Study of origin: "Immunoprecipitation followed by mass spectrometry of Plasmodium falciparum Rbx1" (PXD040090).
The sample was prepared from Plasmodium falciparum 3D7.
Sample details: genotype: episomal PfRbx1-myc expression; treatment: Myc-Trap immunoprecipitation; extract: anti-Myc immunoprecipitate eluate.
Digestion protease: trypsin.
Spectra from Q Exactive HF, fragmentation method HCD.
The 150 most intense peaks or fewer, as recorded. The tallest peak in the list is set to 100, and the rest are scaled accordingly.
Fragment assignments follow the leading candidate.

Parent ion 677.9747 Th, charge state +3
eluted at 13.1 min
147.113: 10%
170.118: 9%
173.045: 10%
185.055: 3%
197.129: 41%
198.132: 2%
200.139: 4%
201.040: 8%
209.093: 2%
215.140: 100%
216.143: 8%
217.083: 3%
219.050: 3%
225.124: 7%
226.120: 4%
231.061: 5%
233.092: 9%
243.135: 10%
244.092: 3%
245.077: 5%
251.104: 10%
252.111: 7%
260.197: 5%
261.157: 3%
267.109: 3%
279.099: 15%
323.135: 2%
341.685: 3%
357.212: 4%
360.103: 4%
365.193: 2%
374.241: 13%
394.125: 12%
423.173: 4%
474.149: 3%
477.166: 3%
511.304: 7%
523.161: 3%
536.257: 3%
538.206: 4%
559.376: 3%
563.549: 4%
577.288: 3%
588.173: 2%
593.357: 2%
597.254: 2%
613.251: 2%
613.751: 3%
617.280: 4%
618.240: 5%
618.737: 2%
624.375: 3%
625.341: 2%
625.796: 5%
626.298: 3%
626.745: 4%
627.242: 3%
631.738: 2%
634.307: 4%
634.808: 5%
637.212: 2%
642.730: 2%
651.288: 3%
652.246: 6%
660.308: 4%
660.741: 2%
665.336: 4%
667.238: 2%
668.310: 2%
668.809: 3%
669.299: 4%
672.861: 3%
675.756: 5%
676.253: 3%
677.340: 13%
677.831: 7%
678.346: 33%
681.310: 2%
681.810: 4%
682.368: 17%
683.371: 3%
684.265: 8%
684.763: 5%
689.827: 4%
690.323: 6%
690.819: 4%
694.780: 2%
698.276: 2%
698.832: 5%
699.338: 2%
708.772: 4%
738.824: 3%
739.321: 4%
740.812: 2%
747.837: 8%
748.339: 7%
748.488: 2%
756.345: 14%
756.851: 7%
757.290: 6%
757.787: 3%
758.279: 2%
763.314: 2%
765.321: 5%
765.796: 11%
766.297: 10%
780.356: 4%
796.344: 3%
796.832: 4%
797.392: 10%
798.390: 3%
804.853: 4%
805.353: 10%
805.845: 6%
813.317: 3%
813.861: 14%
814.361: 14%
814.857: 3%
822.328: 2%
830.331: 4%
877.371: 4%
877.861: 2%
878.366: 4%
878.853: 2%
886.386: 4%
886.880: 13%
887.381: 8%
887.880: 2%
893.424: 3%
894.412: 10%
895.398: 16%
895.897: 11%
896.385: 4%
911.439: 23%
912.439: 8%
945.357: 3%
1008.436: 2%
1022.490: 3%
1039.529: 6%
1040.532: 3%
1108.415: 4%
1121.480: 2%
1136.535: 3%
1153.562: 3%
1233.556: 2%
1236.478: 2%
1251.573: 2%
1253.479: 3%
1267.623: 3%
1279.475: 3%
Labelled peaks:
m/z 215.140: a2
m/z 911.439: y8
m/z 682.368: y6
m/z 895.398: y15²⁺
m/z 279.099: internal YD
m/z 813.861: y14²⁺
m/z 756.345: y13²⁺
m/z 814.361: y14²⁺ M+1
m/z 374.241: y3
m/z 886.880: y15-NH3²⁺
m/z 394.125: internal YDD
m/z 895.897: y15²⁺ M+1
m/z 147.113: y1
m/z 797.392: y7
m/z 243.135: b2
m/z 251.104: internal YD-CO
m/z 805.353: y14-NH3²⁺
m/z 894.412: y8-NH3
m/z 887.381: y15-NH3²⁺ M+1
m/z 747.837: y13-NH3²⁺
m/z 912.439: y8 M+1
m/z 216.143: a2 M+1
m/z 756.851: y13²⁺ M+1
m/z 225.124: b2-H2O
m/z 748.339: y13-NH3²⁺ M+1
m/z 511.304: y4
m/z 252.111: internal NH
m/z 1039.529: y9
m/z 690.323: y12-NH3²⁺
m/z 231.061: internal DD
m/z 698.832: y12²⁺
m/z 245.077: internal DE
m/z 260.197: y2
m/z 625.796: y11-NH3²⁺
m/z 618.240: b5-H2O
m/z 634.808: y11²⁺ M+1
m/z 634.307: y11²⁺
m/z 423.173: internal GNHN
m/z 878.366: b15-H2O²⁺ M+1
m/z 360.103: internal DDE
m/z 780.356: y7-NH3
m/z 357.212: y3-NH3
m/z 886.386: y15-H2O²⁺
m/z 804.853: y14-H2O²⁺
m/z 690.819: y12-NH3²⁺ M+1
m/z 689.827: y12-H2O²⁺
m/z 665.336: y6-NH3
m/z 683.371: y6 M+1
m/z 814.857: y14²⁺ M+2
m/z 217.083: internal DE-CO
m/z 244.092: internal EN
m/z 341.685: y6²⁺
m/z 626.298: y11-NH3²⁺ M+1
m/z 1022.490: y9-NH3
m/z 798.390: y7 M+1
m/z 893.424: y8-H2O
m/z 1153.562: y10
m/z 577.288: y10²⁺
m/z 1136.535: y10-NH3
m/z 474.149: internal DDEN
m/z 1040.532: y9 M+1
m/z 1267.623: y11
m/z 877.861: b15-H2O²⁺
m/z 365.193: internal HNI
m/z 887.880: y15-NH3²⁺ M+2
m/z 1121.480: b9
m/z 699.338: y12²⁺ M+1
m/z 625.341: y5
Likeliest peptide: EIYDDENNKNDGNHNIK
Probability: 0.99
Modified residues: none
Monoisotopic mass: 2030.8930 Da
Bonds covered: 15 of 16
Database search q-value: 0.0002
Measured neutral mass: 2030.902 Da
Residues whose order the peaks leave open: E1-I2